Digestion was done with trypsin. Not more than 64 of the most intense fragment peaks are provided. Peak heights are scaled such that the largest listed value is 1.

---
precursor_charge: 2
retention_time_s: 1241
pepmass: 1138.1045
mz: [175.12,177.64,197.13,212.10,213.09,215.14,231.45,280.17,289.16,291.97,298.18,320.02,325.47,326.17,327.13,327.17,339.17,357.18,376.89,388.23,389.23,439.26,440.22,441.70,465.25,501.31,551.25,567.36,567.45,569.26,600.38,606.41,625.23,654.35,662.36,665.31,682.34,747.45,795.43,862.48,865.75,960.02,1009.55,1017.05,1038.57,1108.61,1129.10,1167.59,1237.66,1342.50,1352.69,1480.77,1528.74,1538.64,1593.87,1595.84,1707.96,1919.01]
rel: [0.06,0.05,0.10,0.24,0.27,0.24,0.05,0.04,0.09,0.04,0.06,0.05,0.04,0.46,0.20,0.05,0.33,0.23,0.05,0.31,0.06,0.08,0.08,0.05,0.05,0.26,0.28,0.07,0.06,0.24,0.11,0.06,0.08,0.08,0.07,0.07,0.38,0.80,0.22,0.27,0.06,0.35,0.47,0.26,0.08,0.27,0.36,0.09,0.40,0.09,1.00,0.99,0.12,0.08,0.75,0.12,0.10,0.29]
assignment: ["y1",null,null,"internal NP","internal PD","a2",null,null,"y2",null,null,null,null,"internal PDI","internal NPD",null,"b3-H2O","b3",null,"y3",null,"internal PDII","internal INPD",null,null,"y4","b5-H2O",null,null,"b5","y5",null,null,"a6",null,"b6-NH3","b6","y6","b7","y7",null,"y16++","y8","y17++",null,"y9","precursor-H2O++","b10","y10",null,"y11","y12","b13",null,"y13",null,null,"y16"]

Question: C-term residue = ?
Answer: Arginine, R.

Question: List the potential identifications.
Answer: EINPDIIKDEVFDFVIVNR
How sure: 0.99

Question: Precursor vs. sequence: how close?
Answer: With a calculated m/z of 1138.1021, the error comes to +2.1 ppm.

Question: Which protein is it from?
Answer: Cag pathogenicity island protein 24 (cag24, A0A2Z5W8U4, Helicobacter pylori), residues 77 to 95 (other genes whose proteins hold it: 1).